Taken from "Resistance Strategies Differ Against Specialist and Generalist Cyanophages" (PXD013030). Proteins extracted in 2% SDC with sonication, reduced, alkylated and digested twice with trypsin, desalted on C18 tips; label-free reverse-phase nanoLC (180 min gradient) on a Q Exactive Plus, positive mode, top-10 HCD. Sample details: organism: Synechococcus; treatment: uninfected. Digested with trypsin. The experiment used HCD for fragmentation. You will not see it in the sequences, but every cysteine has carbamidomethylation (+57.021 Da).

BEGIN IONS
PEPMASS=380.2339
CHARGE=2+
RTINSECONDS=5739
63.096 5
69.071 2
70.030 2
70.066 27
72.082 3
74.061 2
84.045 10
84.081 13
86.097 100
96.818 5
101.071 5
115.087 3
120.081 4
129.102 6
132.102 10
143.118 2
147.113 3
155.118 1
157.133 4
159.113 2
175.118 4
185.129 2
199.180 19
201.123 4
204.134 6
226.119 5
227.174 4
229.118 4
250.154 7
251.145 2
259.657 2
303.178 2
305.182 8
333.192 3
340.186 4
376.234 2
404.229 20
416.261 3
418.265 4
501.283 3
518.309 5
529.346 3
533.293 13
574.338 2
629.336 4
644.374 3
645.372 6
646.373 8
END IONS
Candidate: LLDLTGK (99%)
Formula: C34H62N8O11
Theoretical neutral mass: 758.4538 Da
Error: -0.7 ppm
Intensity explained: 53%
Bond coverage: 6 of 6
Observed mass: 758.453 Da
Identified fragments:
  74.061 T immonium
  84.081 K-NH3 immonium
  86.097 L/I immonium
  129.102 y1-H2O
  147.113 y1
  199.180 a2
  201.123 y4-NH3²⁺
  204.134 y2
  227.174 b2
  229.118 LD internal
  305.182 y3
  418.265 y4
  533.293 y5
  646.373 y6